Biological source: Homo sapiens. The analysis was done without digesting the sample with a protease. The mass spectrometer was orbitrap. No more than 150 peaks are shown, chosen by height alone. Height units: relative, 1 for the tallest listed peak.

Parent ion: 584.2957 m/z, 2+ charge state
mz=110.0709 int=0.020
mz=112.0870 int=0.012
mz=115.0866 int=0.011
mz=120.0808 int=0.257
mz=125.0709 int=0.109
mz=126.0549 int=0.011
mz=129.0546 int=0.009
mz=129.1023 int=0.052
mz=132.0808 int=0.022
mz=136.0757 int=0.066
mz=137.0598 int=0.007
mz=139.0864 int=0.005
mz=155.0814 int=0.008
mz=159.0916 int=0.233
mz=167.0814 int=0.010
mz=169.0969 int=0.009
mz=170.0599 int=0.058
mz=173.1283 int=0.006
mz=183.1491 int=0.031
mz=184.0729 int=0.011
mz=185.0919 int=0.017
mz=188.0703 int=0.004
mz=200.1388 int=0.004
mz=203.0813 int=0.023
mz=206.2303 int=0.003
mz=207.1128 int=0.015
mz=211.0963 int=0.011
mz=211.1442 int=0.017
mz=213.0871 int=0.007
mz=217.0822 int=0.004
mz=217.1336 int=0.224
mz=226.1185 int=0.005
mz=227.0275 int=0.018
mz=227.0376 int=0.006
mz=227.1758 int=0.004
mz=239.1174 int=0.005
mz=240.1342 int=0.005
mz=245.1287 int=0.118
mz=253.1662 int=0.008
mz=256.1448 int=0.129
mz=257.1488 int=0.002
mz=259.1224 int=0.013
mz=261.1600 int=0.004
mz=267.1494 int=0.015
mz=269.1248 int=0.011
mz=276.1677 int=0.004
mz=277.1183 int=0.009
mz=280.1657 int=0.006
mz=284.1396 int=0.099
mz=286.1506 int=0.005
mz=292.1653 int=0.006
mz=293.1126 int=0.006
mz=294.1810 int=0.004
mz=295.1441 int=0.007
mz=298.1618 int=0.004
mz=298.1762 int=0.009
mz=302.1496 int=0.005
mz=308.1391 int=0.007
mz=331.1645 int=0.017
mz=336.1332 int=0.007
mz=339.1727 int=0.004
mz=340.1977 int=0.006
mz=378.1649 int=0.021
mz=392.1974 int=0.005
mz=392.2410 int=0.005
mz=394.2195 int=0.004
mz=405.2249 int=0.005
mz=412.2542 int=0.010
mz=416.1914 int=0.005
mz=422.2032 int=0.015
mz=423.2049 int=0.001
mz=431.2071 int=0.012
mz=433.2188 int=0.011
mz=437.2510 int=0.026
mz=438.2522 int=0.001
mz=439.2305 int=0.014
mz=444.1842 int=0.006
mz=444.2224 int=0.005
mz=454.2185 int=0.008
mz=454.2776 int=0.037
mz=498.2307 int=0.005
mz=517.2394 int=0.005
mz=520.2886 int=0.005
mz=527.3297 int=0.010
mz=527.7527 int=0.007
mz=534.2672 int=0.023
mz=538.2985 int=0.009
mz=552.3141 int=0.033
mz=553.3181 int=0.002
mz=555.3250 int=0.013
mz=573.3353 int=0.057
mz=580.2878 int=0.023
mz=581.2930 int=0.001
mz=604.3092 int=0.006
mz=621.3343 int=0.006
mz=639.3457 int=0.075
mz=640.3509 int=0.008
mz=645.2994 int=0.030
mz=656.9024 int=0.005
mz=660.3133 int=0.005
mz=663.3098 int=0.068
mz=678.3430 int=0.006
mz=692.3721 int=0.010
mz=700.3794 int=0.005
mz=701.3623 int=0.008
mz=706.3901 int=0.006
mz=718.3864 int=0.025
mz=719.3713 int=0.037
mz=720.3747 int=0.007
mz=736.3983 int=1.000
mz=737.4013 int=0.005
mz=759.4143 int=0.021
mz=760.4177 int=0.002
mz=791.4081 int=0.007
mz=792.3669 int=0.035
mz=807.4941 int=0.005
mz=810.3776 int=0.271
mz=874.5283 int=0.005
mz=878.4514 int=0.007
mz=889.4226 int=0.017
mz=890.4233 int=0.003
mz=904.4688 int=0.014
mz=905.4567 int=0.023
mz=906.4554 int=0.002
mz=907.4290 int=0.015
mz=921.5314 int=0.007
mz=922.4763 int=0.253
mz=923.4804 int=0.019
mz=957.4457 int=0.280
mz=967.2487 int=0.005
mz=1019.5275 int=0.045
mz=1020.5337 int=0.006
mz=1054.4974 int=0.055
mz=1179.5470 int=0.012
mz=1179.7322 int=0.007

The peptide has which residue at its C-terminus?
F, phenylalanine.

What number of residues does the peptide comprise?
9 amino acid residues.

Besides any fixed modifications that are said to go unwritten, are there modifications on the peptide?
No, nothing to report.

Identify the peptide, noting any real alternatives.
LPFFERPDF, 99%

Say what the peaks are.
imm. R-NH3 at 112.0870 | imm. F at 120.0808 | a2 at 183.1491 | b2 at 211.1442 | y4-NH3^2+ at 259.1224 | b3-H2O at 340.1977 | y3 at 378.1649 | internal-PFF at 392.1974 | internal-FER at 433.2188 | internal-ERPD at 498.2307 | y4-NH3 at 517.2394 | y8^2+ at 527.7527 | y4 at 534.2672 | internal-FFER at 580.2878 | internal-FFER isotope at 581.2930 | y5-H2O at 645.2994 | y5 at 663.3098 | y6-H2O at 792.3669 | y6 at 810.3776 | y7 at 957.4457 | y8 at 1054.4974
Further peaks fit a co-eluting peptide: FPWPSLRTY [z=2] - b2 at 245.1287 | b3 at 431.2071 | y3 at 439.2305 | y4 at 552.3141 | y5 at 639.3457 | y6 at 736.3983 | y7 at 922.4763 | y8 at 1019.5275